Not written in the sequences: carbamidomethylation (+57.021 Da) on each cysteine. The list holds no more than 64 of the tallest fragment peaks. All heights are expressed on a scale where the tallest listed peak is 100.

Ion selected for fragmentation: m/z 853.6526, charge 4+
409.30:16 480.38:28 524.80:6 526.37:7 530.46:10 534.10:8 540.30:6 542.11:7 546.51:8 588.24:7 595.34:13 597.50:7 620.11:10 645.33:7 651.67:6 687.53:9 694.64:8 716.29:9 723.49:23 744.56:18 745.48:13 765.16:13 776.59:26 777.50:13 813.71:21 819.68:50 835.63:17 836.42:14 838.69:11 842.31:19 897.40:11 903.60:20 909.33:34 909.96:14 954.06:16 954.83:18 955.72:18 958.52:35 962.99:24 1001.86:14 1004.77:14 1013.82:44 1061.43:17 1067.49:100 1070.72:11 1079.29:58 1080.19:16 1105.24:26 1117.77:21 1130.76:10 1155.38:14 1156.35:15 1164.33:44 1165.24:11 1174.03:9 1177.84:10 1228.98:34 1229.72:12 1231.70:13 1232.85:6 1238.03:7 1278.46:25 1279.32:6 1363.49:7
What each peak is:
1067.49,y29^3
1079.29,y19^2
819.68,y22^3
1164.33,y21^2
1013.82,y18^2
958.52,y26^3
1228.98,y22^2
909.33,y25^3
480.38,y4
1105.24,y30^3
776.59,y21^3
1278.46,y23^2
962.99,y17^2
723.49,y6
744.56,b7 or b14^2
409.30,y3
595.34,y5
620.11,y11^2
687.53,b6
1174.03,b22^2
534.10,y9^2
1238.03,b23^2
1363.49,y25^2
540.30,b5
Ranking:
1. VLN(-17.03)DDFGLVEGLMTTIHAYTGDQNTQDAPHR (confidence 65%)
Neutral mass: 3410.581 Da

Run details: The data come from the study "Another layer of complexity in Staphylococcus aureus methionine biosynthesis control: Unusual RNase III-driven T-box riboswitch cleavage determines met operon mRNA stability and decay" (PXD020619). The sample was prepared from Staphylococcus aureus subsp. aureus str. Newman. Protease used: trypsin. Fragment tolerance: 0.5 m/z.